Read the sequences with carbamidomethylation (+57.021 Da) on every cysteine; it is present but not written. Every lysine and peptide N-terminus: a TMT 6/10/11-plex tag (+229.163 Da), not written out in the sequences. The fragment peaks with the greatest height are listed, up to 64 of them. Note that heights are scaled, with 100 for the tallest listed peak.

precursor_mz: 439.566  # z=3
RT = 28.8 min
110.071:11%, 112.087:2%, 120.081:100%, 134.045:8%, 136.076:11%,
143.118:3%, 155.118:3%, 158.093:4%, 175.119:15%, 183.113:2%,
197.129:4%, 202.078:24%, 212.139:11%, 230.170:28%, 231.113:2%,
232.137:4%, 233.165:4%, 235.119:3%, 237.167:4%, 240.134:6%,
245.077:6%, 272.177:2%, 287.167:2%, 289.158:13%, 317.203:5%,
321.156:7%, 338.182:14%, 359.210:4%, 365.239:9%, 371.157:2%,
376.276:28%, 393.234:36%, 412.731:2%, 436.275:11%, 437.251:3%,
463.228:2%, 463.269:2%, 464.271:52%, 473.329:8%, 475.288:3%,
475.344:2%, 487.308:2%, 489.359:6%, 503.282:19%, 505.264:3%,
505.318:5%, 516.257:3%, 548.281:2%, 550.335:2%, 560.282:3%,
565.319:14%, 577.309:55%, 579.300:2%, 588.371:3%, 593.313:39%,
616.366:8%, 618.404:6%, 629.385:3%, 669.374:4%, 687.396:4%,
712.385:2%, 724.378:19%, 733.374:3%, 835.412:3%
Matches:
#1 YAEFGT[-18.0106]VYR | highly likely, 90%
Mods: dehydration on T6 | Calculated mass: 1315.6764 Da | Bond coverage: 7 of 8 | Residues the ladder does not order: G5-T6
Fragment annotation:
112.087: imm(R-NH3)
120.081: imm(F)
136.076: imm(Y)
155.118: internal T[-18.0106]V-CO
158.093: y1-NH3
175.119: y1
183.113: internal T[-18.0106]V
230.170: whole tag
240.134: internal GT[-18.0106]V
289.158: y5^2
321.156: y2-NH3
338.182: y2
365.239: a1
393.234: b1
436.275: a2
437.251: y3
464.271: b2
560.282: y5-NH3
565.319: a3
577.309: y5
593.313: b3
724.378: y6
835.412: y7-H2O

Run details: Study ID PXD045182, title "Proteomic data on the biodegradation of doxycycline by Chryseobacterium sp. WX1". The sample originates from Chryseobacterium sp. P567. Sample conditions: strain: WX1; material: cells; time: 24 h; medium: doxycycline degradation medium. Proteins were subjected to digestion with trypsin. Measured on Orbitrap Exploris 480 (HCD).